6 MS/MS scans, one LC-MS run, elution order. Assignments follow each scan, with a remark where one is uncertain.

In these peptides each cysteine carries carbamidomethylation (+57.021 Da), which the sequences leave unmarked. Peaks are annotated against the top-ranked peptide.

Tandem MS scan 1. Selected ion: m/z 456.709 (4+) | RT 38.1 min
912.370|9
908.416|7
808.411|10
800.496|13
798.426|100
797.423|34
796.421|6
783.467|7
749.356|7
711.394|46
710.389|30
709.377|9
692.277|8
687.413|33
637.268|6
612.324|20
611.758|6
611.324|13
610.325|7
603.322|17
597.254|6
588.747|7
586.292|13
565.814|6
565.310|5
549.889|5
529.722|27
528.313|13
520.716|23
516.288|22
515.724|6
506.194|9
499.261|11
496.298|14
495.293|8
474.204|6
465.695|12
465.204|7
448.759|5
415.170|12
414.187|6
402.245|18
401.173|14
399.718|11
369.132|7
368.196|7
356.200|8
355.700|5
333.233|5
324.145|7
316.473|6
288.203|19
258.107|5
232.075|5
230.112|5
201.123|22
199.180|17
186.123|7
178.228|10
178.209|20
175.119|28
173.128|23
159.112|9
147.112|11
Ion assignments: 175.119 = y1, 232.075 = b2, 288.203 = y2, 369.132 = b3, 402.245 = y3, 415.170 = b6²⁺, 465.695 = b7²⁺, 499.261 = y4-NH3, 506.194 = b4, 516.288 = y4, 520.716 = b8-H2O²⁺, 529.722 = b8²⁺, 586.292 = y5-NH3, 603.322 = y5, 692.277 = b5, 749.356 = y6-NH3, 912.370 = b7-H2O
First choice: ACHHWHTQYSNNIR (99%)
Calculated mass: 1822.8070 Da
Bond coverage: 12 of 13
Species: Homo sapiens
Order taken from the database: A1-C2

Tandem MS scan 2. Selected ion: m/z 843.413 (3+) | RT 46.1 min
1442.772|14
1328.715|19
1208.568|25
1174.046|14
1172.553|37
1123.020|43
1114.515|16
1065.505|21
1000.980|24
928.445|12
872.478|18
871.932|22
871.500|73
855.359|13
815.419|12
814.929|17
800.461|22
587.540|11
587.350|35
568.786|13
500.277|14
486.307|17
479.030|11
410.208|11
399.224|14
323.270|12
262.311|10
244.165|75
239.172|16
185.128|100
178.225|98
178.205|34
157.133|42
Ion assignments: no assignments
First choice: no reliable match

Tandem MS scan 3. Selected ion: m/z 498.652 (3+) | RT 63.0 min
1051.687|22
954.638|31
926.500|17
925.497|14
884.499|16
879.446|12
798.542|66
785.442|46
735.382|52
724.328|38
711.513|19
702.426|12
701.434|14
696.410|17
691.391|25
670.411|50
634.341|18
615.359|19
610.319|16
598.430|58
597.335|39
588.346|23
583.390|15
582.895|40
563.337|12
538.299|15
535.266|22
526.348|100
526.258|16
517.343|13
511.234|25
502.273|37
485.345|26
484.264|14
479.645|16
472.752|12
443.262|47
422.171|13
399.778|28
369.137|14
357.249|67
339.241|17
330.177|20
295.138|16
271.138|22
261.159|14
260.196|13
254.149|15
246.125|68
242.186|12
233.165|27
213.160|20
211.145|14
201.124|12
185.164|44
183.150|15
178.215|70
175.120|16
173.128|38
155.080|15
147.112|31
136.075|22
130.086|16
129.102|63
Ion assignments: 129.102 = y1-H2O, 130.086 = y1-NH3, 147.112 = y1, 242.186 = y2-H2O, 254.149 = internal PGV, 260.196 = y2, 330.177 = b2, 339.241 = y3-H2O, 357.249 = y3, 399.778 = y7²⁺, 443.262 = b3, 485.345 = y4, 517.343 = y10-H2O²⁺, 526.348 = y10²⁺, 582.895 = y11²⁺, 597.335 = b5, 598.430 = y5, 696.410 = b6, 711.513 = y6, 798.542 = y7, 954.638 = y9, 1051.687 = y10
First choice: SK[+114.0429]LPGVSLLKPLK (99%)
Calculated mass: 1492.9341 Da
Bond coverage: 11 of 12
Species: Homo sapiens
Order taken from the database: S1-K2

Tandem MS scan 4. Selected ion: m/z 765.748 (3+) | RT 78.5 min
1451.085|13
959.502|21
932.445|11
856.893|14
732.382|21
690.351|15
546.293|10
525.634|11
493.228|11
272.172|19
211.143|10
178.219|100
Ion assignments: 211.143 = b2, 546.293 = y5, 732.382 = y6, 959.502 = y9
First choice: IPPAIK[+114.0429]SANSELGGIWSVGQR with an M+1 precursor (60%)

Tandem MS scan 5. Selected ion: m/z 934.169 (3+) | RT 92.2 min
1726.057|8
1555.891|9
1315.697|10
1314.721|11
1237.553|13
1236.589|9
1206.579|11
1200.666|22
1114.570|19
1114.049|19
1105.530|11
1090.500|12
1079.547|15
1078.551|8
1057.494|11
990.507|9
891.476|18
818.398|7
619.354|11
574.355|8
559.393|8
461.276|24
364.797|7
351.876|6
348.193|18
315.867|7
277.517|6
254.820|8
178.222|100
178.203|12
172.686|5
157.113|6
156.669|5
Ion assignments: 348.193 = b3, 461.276 = b4, 574.355 = b5, 619.354 = y5, 891.476 = y14²⁺, 1078.551 = y18²⁺, 1114.049 = y19²⁺, 1200.666 = y9, 1314.721 = y10
First choice: ALYLIATN[+0.9840]GTPELQNPEK[+114.0429]LSPIFR (90%)
Calculated mass: 2799.4807 Da
Bond coverage: 8 of 23
Species: Homo sapiens
Order taken from the database: A1-Y3, T7-T10, P11-Q14, P16-L19, S20-R24

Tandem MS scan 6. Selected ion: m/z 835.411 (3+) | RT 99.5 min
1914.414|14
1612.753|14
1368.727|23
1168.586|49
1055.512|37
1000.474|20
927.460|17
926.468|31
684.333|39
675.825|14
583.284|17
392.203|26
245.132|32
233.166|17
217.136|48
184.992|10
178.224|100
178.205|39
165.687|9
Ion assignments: 217.136 = a2, 245.132 = b2, 392.203 = b3, 583.284 = y5, 684.333 = y6, 926.468 = y7, 1000.474 = y16²⁺, 1055.512 = y8, 1168.586 = y9, 1368.727 = y11
First choice: MLFINCLEDSILEK[+114.0429]TSAYSR (99%)
Calculated mass: 2503.2087 Da
Bond coverage: 9 of 19
Species: Homo sapiens
Order taken from the database: M1-L2, N5-D9, S10-I11, S16-R20

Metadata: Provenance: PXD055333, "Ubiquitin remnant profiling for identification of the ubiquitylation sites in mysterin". Origin (species): Homo sapiens. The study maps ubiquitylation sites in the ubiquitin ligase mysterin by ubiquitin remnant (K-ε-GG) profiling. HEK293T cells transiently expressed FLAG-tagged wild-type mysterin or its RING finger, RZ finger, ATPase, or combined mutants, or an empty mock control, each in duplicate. Sample details: strain: HEK293T; material: cells; genotype: mysterin RZ finger mutant (H4509A) overexpression; extract: K-ε-GG ubiquitin remnant peptide enrichment. The protease here was trypsin. Instrument and fragmentation method: Orbitrap Fusion Lumos, HCD.